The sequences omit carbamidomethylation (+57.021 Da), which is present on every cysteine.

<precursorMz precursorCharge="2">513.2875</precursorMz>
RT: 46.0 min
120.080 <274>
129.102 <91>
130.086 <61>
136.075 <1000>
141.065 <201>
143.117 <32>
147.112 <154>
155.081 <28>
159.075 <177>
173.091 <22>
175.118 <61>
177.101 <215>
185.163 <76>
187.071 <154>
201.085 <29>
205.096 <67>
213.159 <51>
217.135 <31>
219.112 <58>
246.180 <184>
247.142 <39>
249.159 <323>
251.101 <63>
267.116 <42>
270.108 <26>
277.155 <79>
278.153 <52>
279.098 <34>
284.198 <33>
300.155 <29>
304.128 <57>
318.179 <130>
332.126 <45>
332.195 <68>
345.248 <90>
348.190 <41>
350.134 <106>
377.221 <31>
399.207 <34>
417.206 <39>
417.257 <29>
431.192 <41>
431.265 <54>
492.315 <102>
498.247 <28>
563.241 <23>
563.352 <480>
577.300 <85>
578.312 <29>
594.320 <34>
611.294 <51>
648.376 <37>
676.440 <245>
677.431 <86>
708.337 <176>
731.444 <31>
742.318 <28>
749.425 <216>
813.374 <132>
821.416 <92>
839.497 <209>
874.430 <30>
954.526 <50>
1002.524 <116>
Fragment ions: y1 +K at 147.112, y2 +V at 246.180, y3 +V at 345.248, y4 +F at 492.315, y5 +A at 563.352, y6 +I at 676.440, y7 +Y at 839.497, y8 +D at 954.526, b2 +AD at 187.071, b3 +Y at 350.134, y1-H2O at 129.102, y1-NH3 at 130.086, b3-H2O at 332.126, a2 at 159.075, int(AF) at 219.112, int(FV) at 247.142, int(YI-CO) at 249.159, int(DY-CO) at 251.101, int(YI) at 277.155, int(DY) at 279.098, int(AFV) at 318.179, int(IAF) at 332.195, int(YIA) at 348.190, int(IAFV) at 431.265, imm(F) at 120.080, imm(Y) at 136.075
Suggested sequence: ADYIAFVVK
P(correct): 0.99
Competing matches: none
Elemental formula: C50H76N10O13; Monoisotopic mass: 1024.5593 Da; Share of listed intensity explained: 64%; Protein match: Kinetochore-associated protein rod-1 (rod-1, Q20849); Measured neutral mass: 1024.560 Da; Order not fixed by the main ion series: none

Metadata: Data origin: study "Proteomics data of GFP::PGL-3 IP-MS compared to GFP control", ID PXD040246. The material is from Caenorhabditis elegans. The sample: material: embryos; treatment: heat stress (26 °C); extract: GFP-Trap immunoprecipitation. The protease used was trypsin. The spectra come from Orbitrap Exploris 480, and fragmentation was by HCD.